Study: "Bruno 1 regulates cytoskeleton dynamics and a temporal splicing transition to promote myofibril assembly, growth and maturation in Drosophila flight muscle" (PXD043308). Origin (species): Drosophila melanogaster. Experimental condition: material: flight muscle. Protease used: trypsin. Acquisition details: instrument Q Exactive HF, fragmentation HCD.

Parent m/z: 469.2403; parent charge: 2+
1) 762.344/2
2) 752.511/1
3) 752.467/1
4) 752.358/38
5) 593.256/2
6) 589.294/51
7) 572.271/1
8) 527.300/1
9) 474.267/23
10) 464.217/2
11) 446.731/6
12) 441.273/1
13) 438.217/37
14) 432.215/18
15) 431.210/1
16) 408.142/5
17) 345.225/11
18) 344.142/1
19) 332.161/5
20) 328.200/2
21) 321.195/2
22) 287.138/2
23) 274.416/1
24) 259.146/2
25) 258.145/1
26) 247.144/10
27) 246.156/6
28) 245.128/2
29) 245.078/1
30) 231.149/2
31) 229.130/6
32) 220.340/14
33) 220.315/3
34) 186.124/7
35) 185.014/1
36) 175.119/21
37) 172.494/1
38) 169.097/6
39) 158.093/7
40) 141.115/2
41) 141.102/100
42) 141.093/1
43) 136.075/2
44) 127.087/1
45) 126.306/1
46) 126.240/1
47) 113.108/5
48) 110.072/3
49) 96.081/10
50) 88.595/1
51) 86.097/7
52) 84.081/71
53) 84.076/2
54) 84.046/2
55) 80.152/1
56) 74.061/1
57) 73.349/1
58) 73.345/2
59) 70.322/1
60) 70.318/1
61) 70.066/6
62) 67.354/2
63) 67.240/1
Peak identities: y1 = 175.119; y2 = 246.156; y3 = 345.225; y4 = 474.267; y5 = 589.294; y6 = 752.358; b3 = 464.217; b4 = 593.256; y1-NH3 = 158.093; y2-NH3 = 229.130; y3-NH3 = 328.200; y5-NH3 = 572.271; b2-NH3 = 332.161; a2 = 321.195; DEV internal = 344.142; YDE internal = 408.142; immonium E-H2O = 84.046; immonium Y = 136.075
Hits:
1. K(cam)YDEVAR (80%)
2. (cam)-KYDEVAR (5%)
Same sequence; the site is what is uncertain.
Measured neutral mass: 936.466 Da